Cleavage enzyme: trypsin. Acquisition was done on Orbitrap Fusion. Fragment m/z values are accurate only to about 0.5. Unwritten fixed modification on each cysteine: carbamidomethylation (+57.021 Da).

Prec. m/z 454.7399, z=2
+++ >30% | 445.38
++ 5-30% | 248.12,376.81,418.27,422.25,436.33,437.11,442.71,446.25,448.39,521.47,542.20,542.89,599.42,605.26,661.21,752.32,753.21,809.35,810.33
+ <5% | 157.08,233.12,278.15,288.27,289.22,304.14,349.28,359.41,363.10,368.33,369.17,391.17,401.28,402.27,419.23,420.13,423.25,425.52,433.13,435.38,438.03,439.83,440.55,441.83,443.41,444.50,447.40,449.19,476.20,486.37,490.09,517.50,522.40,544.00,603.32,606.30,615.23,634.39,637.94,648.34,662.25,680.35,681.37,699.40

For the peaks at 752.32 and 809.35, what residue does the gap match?
The spacing of 57.03 matches glycine (G), whose residue mass is 57.02.

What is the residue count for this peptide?
8 residues long.

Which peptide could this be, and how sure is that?
VGFELDTK
Est. probability: 0.99
Other possibilities: -

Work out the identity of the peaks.
157.08 = b2; 248.12 = y2; 304.14 = b3; 363.10 = y3; 376.81 = y6^2; 433.13 = b4; 445.38 = prec-H2O^2; 476.20 = y4; 605.26 = y5; 606.30 = y5 isotope; 661.21 = b6; 662.25 = b6 isotope; 752.32 = y6; 753.21 = y6 isotope; 809.35 = y7; 810.33 = y7 isotope